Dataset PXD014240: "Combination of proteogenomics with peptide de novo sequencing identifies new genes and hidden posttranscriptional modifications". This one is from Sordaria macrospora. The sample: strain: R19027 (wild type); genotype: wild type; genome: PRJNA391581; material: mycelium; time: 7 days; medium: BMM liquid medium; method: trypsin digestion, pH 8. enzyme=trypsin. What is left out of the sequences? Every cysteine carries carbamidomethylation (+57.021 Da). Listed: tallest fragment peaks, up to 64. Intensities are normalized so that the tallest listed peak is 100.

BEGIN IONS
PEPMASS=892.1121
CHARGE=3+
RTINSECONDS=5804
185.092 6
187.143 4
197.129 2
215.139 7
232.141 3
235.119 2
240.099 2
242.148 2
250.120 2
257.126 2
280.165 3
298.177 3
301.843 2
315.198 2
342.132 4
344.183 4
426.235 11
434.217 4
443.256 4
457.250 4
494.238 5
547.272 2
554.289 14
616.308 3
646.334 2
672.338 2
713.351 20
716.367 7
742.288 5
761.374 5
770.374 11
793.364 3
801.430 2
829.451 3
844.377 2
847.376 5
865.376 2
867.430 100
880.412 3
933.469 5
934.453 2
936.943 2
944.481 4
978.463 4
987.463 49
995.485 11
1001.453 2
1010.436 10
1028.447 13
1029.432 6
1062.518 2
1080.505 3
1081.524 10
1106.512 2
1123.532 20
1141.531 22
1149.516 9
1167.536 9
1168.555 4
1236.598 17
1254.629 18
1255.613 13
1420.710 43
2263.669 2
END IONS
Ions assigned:
m/z 185.092: internal PS
m/z 187.143: internal IT-28
m/z 197.129: internal IT-18
m/z 215.139: internal IT
m/z 232.141: y2
m/z 235.119: b2
m/z 242.148: internal LQ
m/z 257.126: internal QQ
m/z 280.165: internal LPS-18
m/z 298.177: internal LPS
m/z 426.235: internal PSLQ
m/z 434.217: y9^2
m/z 554.289: internal PSLQQ
m/z 616.308: y6
m/z 713.351: y7
m/z 770.374: y8
m/z 847.376: b7-18
m/z 865.376: b7
m/z 867.430: y9
m/z 944.481: b16-17^2
m/z 978.463: y10-17
m/z 995.485: y10
m/z 1010.436: b8-18
m/z 1028.447: b8
m/z 1106.512: y11-17
m/z 1123.532: y11
m/z 1141.531: b9
m/z 1236.598: b10-18
m/z 1254.629: b10
m/z 1420.710: y14
Peptide: HPWDDITYLLPSLQQPGPPGTEGR [high, 99%]
Monoisotopic mass: 2673.3187 Da; Cleavages seen: 12 of 23; Source protein: ATP citrate synthase (acl1, A0A8S8ZNB4); Species: Sordaria macrospora; Observed mass: 2673.314 Da; Residues the ladder does not order: H1-P2, W3-T7, P11-L13, P19-E22, G23-R24